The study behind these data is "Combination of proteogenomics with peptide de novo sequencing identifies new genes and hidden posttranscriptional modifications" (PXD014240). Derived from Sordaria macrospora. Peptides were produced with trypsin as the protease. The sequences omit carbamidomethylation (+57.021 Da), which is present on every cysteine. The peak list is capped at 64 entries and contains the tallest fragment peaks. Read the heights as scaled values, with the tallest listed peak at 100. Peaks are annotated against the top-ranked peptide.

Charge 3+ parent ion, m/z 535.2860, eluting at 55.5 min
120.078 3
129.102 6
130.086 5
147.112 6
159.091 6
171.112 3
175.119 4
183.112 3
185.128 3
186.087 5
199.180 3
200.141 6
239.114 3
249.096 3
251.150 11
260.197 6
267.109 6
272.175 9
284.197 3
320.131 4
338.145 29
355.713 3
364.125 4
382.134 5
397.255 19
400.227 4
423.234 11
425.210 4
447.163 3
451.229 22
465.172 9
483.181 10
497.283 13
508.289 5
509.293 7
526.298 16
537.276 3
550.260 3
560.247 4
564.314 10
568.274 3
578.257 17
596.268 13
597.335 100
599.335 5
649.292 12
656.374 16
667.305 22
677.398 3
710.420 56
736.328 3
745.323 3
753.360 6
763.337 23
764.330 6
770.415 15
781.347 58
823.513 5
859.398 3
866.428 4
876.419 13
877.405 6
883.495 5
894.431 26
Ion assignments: [(147.112, "y(1) +K"), (260.197, "y(2) +L"), (397.255, "y(3) +H"), (526.298, "y(4) +E"), (597.335, "y(5) +A"), (710.420, "y(6) +L"), (355.713, "y(6)(2+)"), (382.134, "b(3) +EDH"), (483.181, "b(4) +T"), (596.268, "b(5) +L"), (667.305, "b(6) +A"), (781.347, "b(7) +N"), (894.431, "b(8) +L"), (129.102, "y(1)-H2O"), (130.086, "y(1)-NH3"), (508.289, "y(4)-H2O"), (364.125, "b(3)-H2O"), (465.172, "b(4)-H2O"), (578.257, "b(5)-H2O"), (649.292, "b(6)-H2O"), (763.337, "b(7)-H2O"), (876.419, "b(8)-H2O"), (877.405, "b(8)-NH3"), (568.274, "a(5)"), (185.128, "int LA"), (186.087, "int AN"), (239.114, "int HT"), (249.096, "int EH-H2O"), (251.150, "int HL"), (267.109, "int EH"), (338.145, "int AEH"), (423.234, "int HTLA"), (451.229, "int LAEH")]
Possible identities:
1) EDHTLANLLAEHLK: 98%
Mods: none; Chemical formula: C70H114N20O23; Calculated mass: 1602.8366 Da; Precursor mass error: -0.2 ppm; Protein match: DNA-directed RNA polymerase RBP11-like dimerisation domain-containing protein (SMACR_02632, A0A8S9A5K0); Location: 38-51; Species: Sordaria macrospora; Order taken from the database: E1-H3